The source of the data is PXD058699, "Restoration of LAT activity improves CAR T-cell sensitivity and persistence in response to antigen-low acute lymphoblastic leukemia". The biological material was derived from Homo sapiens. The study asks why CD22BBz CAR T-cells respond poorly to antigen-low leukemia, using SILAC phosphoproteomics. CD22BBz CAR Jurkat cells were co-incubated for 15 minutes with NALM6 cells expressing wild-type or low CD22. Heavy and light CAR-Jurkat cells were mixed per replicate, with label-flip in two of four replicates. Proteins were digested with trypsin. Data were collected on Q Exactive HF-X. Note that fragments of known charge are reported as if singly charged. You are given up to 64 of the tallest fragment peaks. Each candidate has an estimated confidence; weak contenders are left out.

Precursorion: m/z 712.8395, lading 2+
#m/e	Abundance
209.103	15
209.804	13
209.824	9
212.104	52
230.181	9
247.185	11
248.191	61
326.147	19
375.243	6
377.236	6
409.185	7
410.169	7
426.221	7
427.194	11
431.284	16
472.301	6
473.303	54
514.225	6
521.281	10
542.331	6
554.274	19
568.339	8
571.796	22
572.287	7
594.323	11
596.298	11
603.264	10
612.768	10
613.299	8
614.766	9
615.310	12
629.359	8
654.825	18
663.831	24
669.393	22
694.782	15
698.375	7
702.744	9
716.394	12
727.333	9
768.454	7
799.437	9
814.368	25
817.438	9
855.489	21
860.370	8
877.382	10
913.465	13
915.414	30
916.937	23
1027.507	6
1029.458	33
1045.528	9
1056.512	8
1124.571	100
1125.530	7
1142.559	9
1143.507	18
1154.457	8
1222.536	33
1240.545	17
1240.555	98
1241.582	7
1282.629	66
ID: ALPNNTSSS[+79.9663]PQPK[+4.0251] (confidence 85%); else ALPNNTSS[+79.9663]SPQPK[+4.0251] (confidence 10%)
Formula: C56H90[2H]4N17O24P
Calculated mass: 1423.6646 Da
Precursor mass error: -0.1 ppm
Share of listed intensity explained: 45%
Bonds covered: 8 of 12
Protein's organism: Homo sapiens
Stretches of unproven order: A1-L2, S8-S9, P10-Q11, P12-K13
Peaks accounted for for the leading candidate: 212.104 -> PN internal; 230.181 -> y2-18; 248.191 -> y2; 326.147 -> PNN internal; 427.194 -> PNNT internal; 473.303 -> y4; 514.225 -> PNNTS internal; 571.796 -> y11-98(2+); 629.359 -> y6-98; 716.394 -> y7-98; 727.333 -> y6; 814.368 -> y7; 817.438 -> y8-98; 915.414 -> y8; 1029.458 -> y9; 1045.528 -> y10-98; 1143.507 -> y10; 1222.536 -> y11-18; 1240.555 -> y11